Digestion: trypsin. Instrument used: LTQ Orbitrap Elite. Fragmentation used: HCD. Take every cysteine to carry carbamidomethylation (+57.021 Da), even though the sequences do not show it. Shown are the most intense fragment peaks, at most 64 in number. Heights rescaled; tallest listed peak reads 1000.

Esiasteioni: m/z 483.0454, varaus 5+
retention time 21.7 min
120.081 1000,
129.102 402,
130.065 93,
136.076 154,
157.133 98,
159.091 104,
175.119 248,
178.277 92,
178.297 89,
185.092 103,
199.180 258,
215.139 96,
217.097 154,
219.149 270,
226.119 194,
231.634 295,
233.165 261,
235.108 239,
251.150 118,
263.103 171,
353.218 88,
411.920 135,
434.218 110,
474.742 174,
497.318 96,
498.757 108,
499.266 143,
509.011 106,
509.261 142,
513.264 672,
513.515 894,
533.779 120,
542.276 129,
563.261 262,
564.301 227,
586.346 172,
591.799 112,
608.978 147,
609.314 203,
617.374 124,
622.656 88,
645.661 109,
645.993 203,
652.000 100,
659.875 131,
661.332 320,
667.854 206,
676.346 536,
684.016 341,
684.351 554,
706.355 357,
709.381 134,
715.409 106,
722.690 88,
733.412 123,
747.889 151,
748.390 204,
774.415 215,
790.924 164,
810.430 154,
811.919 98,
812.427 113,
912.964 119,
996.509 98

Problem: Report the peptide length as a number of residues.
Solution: Its length is 19 residues.

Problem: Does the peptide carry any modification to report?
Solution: None to report.

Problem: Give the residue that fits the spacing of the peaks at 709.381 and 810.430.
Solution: Here the gap is 101.049, a match for threonine (T) with its residue mass of 101.048.

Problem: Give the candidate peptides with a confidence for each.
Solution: VFDPQSDKPSKWWTCFVKR, 99%

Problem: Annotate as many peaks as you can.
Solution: 120.081 [F immonium], 159.091 [W immonium], 175.119 [y1], 219.149 [a2], 498.757 [y7^2], 499.266 [internal PSKW], 591.799 [y8^2], 608.978 [y14^3], 609.314 [y14^3 13C], 684.016 [y16^3], 684.351 [y16^3 13C], 709.381 [y5], 747.889 [y11^2], 748.390 [y11^2 13C], 810.430 [y6], 912.964 [y14^2], 996.509 [y7]

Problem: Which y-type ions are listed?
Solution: y1, y5, y6, y7, y8, y11, y14 and y16.

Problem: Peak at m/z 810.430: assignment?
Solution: The ion observed at m/z 810.430 is y6. It represents the last 6 residues (TCFVKR), charge 1+.